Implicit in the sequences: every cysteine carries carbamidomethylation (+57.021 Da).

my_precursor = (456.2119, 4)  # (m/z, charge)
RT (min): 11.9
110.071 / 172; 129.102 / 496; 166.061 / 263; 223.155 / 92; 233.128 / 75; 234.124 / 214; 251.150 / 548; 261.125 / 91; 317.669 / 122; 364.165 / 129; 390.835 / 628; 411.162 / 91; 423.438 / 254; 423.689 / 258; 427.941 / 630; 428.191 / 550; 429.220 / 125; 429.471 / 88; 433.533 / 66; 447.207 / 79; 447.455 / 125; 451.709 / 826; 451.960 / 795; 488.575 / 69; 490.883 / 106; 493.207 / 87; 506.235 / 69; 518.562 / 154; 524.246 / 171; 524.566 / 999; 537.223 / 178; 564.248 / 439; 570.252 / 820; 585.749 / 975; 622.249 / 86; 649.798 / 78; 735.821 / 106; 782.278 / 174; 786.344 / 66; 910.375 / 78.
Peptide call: IHTGDKPYKCEECGK
Certainty: confident
Could also be: n/a
Modifications: only the fixed ones; Chemical formula: C76H120N22O26S2; Error: -0.0 ppm; Bond coverage: 11 of 14; Precursor neutral mass: 1820.818 Da; Stretches of unproven order: G4-D5, C13-K15
Identified fragments:
H immonium: 110.071
y1-H2O: 129.102
a2: 223.155
internal PY-CO: 233.128
b2: 251.150
internal PY: 261.125
b6-H2O++: 317.669
y3: 364.165
y9+++: 390.835
internal HTGD: 411.162
y14++++: 427.941
y14++++ isotope: 428.191
y10+++: 433.533
parent-H2O++++: 451.709
parent-NH3++++: 451.960
y12+++: 490.883
y4: 493.207
b5-H2O: 506.235
b5: 524.246
y13+++: 524.566
y8++: 537.223
y14+++: 570.252
y9++: 585.749
y5: 622.249
y10++: 649.798
y12++: 735.821
y6: 782.278
y13++: 786.344
y7: 910.375

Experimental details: Recorded for this sample: run type: standard. The fragmentation method was HCD. The peptides are synthetic standards.